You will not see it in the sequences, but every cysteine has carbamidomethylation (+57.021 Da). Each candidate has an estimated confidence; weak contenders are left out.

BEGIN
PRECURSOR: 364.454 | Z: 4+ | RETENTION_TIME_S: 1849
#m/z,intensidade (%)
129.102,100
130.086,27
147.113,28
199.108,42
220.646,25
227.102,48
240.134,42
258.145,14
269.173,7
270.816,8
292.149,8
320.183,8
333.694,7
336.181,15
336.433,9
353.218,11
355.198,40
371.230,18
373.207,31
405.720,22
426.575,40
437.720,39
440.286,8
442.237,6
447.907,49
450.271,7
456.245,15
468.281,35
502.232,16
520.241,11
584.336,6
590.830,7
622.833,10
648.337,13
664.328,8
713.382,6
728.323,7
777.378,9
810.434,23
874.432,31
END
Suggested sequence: IPEKIPEKM[Oxidation]PEK, probability 0.99
Species: Aedes aegypti
Observed mass: 1453.787 Da
Residues the ladder does not order: E3-K4, P10-E11
Assignments: 147.113 = y1+, 373.207 = y3+, 520.241 = y4+, 648.337 = y5+, 777.378 = y6+, 874.432 = y7+, 437.720 = y7++, 292.149 = y7+++, 622.833 = y10++, 447.907 = y11+++, 336.181 = y11++++, 468.281 = b4+, 129.102 = y1-H2O+, 130.086 = y1-NH3+, 258.145 = y2-H2O+, 355.198 = y3-H2O+, 456.245 = y4-CH4SO+, 502.232 = y4-H2O+, 584.336 = y5-CH4SO+, 713.382 = y6-CH4SO+, 810.434 = y7-CH4SO+, 405.720 = y7-CH4SO++, 590.830 = y10-CH4SO++, 450.271 = b4-H2O+, 440.286 = a4+, 199.108 = internal PE-CO, 227.102 = internal PE, 353.218 = internal EKI-H2O, 371.230 = internal EKI, 728.323 = internal PEKM[Oxidation]PE, 336.433 = y11++++ iso1

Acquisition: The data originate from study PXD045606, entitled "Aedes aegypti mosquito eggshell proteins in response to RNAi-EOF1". The sample derives from Aedes aegypti aegypti. Aedes aegypti females were injected with dsRNA against eggshell organizing factor 1 (EOF1) or a firefly luciferase control, then blood fed. Eggshells from mature follicles were isolated and their proteins compared by proteomics to find proteins changed by EOF1 knockdown. Experimental condition: material: eggshell from mature ovarian follicles; extract: 6 M guanidine hydrochloride extraction, gel band; time: 4 days after blood meal. Enzyme used for proteolysis: trypsin. Data were collected on Q Exactive Plus.